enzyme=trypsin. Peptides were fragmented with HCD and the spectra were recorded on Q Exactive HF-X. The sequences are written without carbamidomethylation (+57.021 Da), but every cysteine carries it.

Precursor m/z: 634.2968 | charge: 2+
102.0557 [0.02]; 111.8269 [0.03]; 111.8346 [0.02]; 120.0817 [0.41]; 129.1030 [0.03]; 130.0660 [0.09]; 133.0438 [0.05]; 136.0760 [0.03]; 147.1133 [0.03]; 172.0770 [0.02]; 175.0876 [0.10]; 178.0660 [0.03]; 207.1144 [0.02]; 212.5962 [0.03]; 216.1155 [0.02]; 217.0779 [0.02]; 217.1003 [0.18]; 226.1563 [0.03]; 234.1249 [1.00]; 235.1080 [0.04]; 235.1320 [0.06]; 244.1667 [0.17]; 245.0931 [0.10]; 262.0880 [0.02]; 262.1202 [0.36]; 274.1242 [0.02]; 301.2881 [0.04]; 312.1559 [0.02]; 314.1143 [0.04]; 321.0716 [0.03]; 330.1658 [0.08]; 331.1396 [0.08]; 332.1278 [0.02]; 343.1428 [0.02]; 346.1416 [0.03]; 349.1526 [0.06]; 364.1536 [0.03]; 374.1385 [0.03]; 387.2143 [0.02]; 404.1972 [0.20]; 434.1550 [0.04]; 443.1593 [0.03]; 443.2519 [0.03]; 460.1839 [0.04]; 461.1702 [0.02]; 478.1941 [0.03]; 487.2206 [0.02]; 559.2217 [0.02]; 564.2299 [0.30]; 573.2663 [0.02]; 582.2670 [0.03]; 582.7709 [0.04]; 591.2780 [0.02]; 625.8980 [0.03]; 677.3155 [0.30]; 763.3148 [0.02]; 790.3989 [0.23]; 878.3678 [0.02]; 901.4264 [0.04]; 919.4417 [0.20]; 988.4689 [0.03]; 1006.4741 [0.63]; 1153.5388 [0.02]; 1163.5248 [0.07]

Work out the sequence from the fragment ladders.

From precursor m/z 634.2968 and charge 2+, the neutral mass comes to 1266.579 Da.

y series, read from the C-terminus, starting from water plus a proton (19.018):
y1 147.1133: +128.0955 = K
y2 244.1667: +97.0534 = P
y3 404.1972: +160.0305 = C(+57.02)
y4 564.2299: +160.0327 = C(+57.02)
y5 677.3155: +113.0856 = L/I
y6 790.3989: +113.0834 = L/I
y7 919.4417: +129.0428 = E
y8 1006.4741: +87.0324 = S
y9 1153.5388: +147.0647 = F
Mass difference, last y ion to MH+: 114.05 = N

Reading the b ions from the N-terminus, with a proton (1.007) as the start:
b2 262.1202: +261.1129 = a gap that fits F + N (order open)
b3 349.1526: +87.0324 = S
b4 478.1941: +129.0415 = E
b5 591.2780: +113.0839 = L/I

This spectrum was matched to NFSELLCCPK, which has a computed mass of 1266.574 Da. Telling L from I takes more than these masses.

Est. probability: 0.99
Peak annotations:
- 147.1133: y1
- 244.1667: y2
- 404.1972: y3
- 564.2299: y4
- 677.3155: y5
- 790.3989: y6
- 919.4417: y7
- 1006.4741: y8
- 1153.5388: y9
- 262.1202: b2
- 349.1526: b3
- 478.1941: b4
- 591.2780: b5
- 129.1030: y1-H2O
- 226.1563: y2-H2O
- 901.4264: y7-H2O
- 988.4689: y8-H2O
- 245.0931: b2-NH3
- 331.1396: b3-H2O
- 332.1278: b3-NH3
- 460.1839: b4-H2O
- 461.1702: b4-NH3
- 573.2663: b5-H2O
- 234.1249: a2
- 207.1144: int. FS-CO
- 217.1003: int. FS-H2O
- 235.1080: int. FS
- 274.1242: int. LC
- 312.1559: int. SEL-H2O
- 321.0716: int. CC
- 330.1658: int. SEL
- 346.1416: int. FSE-H2O
- 364.1536: int. FSE
- 434.1550: int. LCC
- 443.2519: int. SELL
- 102.0557: imm E
- 120.0817: imm F
- 133.0438: imm C(cam)